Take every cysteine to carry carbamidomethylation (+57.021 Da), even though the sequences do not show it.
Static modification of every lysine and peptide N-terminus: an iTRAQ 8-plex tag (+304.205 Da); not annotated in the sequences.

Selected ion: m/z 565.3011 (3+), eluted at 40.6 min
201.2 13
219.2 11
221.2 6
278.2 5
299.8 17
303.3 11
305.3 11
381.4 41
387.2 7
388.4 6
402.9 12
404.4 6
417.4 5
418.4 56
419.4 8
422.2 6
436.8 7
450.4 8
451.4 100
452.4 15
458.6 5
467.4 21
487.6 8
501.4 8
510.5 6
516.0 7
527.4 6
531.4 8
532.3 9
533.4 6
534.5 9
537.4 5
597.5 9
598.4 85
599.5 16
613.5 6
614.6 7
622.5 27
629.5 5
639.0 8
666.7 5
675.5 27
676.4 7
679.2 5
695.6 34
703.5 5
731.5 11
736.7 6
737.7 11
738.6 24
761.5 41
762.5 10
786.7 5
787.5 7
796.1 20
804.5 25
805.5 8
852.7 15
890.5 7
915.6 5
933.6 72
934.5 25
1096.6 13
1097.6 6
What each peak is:
451.4  y1
598.4  y2
299.8  y2²⁺
761.5  y3
381.4  y3²⁺
890.5  y4
510.5  y5²⁺
639.0  y7²⁺
418.4  b1
675.5  b3
804.5  b4
402.9  b4²⁺
933.6  b5
467.4  b5²⁺
1096.6  b6
622.5  b7²⁺
436.8  y4-H2O²⁺
915.6  b5-H2O
613.5  b7-H2O²⁺
419.4  b1 M+1
452.4  y1 M+1
599.5  y2 M+1
676.4  b3 M+1
762.5  y3 M+1
805.5  b4 M+1
934.5  b5 M+1
1097.6  b6 M+1
Peptide: LEQEEYM(+15.99)K, near certain
Modifications: oxidation on M7 | Chemical formula: C60[13C]14H120N16[15N]2O24S | Theoretical neutral mass: 1692.8854 Da | Precursor error: -2.3 ppm | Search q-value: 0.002 | Neutral mass: 1692.881 Da | Residues whose order the peaks leave open: E2-Q3

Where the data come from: Sample: Rattus rattus. Conditions of this sample: material: INS-1E insulinoma cells; strain: INS-1E. Proteins were digested with trypsin. MS instrument: LTQ Orbitrap Velos | fragmentation: CID. The fragment scans are low resolution (about ±0.5 m/z).